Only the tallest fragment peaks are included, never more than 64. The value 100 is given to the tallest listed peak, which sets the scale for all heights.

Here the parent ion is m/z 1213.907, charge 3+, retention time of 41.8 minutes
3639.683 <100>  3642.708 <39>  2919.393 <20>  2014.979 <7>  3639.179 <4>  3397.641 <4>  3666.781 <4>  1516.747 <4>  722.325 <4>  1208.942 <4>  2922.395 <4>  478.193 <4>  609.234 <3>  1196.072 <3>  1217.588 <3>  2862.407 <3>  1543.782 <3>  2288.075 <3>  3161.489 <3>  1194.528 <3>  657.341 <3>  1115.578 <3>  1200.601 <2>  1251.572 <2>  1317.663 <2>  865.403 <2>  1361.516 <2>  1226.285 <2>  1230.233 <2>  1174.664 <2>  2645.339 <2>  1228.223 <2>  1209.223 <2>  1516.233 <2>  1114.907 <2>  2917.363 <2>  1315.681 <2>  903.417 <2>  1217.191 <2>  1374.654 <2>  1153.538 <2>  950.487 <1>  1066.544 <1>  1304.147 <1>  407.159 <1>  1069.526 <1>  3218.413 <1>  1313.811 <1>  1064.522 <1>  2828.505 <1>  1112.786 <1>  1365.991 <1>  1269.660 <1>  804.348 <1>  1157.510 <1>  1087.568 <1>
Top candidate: NEYAMIGNNMITC(cam)IN(deam)GIWTELPM(ox)C(cam)VATHQLK 75%; alternatively NEYAMIGNNMITC(cam)IN(deam)GIWTELP(ox)MC(cam)VATHQLK 10%; alternatively other 15%
The peaks do not settle the modification site.
Source protein: Complement factor H-related protein 5 (CFHR5, Q9BXR6); Position in protein: 299-329; Organism: Homo sapiens; Observed mass: 3638.699 Da
Matched peaks, assuming the first: 1200.601 (y10) | 657.341 (y11++) | 1543.782 (y13) | 950.487 (y16++) | 2014.979 (y17) | 1064.522 (y18++) | 2288.075 (y19) | 1516.233 (y26++) | 407.159 (b3) | 478.193 (b4) | 609.234 (b5) | 722.325 (b6) | 1251.572 (b11) | 3639.683 (p) | 1516.747 (y26++ isotope)

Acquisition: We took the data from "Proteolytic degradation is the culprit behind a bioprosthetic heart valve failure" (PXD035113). The sample originates from Homo sapiens. The proteins had been digested by trypsin. Mass spectrometer: maXis.